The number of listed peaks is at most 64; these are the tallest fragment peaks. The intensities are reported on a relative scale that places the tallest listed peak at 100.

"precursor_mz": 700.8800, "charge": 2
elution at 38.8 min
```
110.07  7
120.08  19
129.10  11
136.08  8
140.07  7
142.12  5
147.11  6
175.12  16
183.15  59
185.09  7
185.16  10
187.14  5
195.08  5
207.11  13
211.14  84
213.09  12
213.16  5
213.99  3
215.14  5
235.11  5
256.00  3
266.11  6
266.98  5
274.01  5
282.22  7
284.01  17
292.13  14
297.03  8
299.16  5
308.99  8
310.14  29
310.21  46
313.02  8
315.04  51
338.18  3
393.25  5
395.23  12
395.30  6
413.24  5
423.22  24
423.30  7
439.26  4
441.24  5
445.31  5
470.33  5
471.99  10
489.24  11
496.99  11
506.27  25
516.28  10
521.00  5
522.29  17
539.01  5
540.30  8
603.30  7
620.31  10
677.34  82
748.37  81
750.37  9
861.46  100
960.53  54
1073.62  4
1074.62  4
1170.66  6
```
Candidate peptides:
* ETPLVIAGNPAYR (prob. 0.99)
Formula: C63H101N17O19
Precursor mass error: -0.4 ppm
Explained intensity: 69%
Bonds covered: 9 of 12
Observed mass: 1399.745 Da
Ion assignments:
* 861.46 = y8
* 211.14 = int(PL)
* 677.34 = y6
* 748.37 = y7
* 183.15 = int(PL-CO)
* 960.53 = y9
* 310.21 = int(PLV)
* 310.14 = b3-H2O
* 506.27 = y4
* 423.22 = b4-H2O
* 522.29 = b5-H2O
* 175.12 = y1
* 207.11 = int(AY-CO)
* 213.09 = b2-H2O
* 489.24 = y4-NH3
* 185.16 = int(LV-CO)
* 620.31 = y5
* 540.30 = b5
* 136.08 = imm Y
* 423.30 = int(PLVI)
* 1170.66 = y11
* 441.24 = b4
* 213.16 = int(LV)
* 413.24 = a4
* 235.11 = int(AY)
* 338.18 = y2

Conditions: The specimen is from Homo sapiens. Fragmentation used: HCD.